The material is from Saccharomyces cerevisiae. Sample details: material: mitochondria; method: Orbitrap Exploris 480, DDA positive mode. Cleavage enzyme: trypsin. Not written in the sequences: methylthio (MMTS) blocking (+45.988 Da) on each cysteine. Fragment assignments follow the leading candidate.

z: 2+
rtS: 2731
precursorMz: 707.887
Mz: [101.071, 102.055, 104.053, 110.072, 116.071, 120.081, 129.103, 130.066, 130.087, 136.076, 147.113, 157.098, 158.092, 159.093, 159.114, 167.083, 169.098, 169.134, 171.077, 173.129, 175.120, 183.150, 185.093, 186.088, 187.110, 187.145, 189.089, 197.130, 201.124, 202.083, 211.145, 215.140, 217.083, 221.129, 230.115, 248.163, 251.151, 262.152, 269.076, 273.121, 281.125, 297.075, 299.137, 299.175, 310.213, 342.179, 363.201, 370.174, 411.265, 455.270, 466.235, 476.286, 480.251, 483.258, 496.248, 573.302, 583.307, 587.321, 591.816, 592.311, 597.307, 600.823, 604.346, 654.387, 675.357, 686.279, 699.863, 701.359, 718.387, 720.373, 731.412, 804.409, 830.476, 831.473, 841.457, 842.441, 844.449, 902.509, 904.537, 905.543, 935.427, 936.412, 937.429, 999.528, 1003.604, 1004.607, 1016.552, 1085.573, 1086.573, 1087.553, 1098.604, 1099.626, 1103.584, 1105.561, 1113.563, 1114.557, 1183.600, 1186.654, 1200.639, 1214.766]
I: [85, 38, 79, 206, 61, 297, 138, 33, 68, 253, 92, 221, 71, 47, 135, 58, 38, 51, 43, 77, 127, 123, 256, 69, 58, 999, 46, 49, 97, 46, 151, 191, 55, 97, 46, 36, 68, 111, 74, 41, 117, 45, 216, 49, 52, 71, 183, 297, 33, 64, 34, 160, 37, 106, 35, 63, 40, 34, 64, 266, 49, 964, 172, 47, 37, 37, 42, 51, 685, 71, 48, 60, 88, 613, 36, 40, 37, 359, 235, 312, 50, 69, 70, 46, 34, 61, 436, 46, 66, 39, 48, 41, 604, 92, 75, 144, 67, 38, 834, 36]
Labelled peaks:
- 175.120: y1
- 262.152: y2
- 363.201: y3
- 476.286: y4
- 604.346: y5
- 718.387: y6
- 831.473: y7
- 902.509: y8
- 1016.552: y9
- 1103.584: y10
- 1200.639: y11
- 600.823: y11^2
- 215.140: b2
- 158.092: y1-NH3
- 587.321: y5-NH3
- 701.359: y6-NH3
- 999.528: y9-NH3
- 1085.573: y10-H2O
- 591.816: y11-H2O^2
- 592.311: y11-NH3^2
- 197.130: b2-H2O
- 496.248: b5-NH3
- 187.145: a2
- 157.098: internal-PS-CO
- 167.083: internal-PS-H2O
- 171.077: internal-TS-H2O
- 183.150: internal-LP-CO
- 185.093: internal-PS
- 186.088: internal-NA
- 189.089: internal-TS
- 202.083: internal-SN
- 211.145: internal-LP
- 273.121: internal-SNA
- 281.125: internal-PSN-H2O
- 299.137: internal-PSN
- 299.175: internal-NAL
- 370.174: internal-PSNA
- 483.258: internal-PSNAL
- 101.071: immonium Q
Ranking:
1) TLPSNALNQLTSR (99%)
Elemental formula: C59H103N19O21; Theoretical neutral mass: 1413.7576 Da; Matched intensity: 66%; Cleavages seen: 11 of 12; Protein match: Acetolactate synthase catalytic subunit, mitochondrial (ILV2, P07342); Protein's organism: Saccharomyces cerevisiae; Observed mass: 1413.759 Da; Specificity: one end was not made by the enzyme; Stretches of unproven order: T1-L2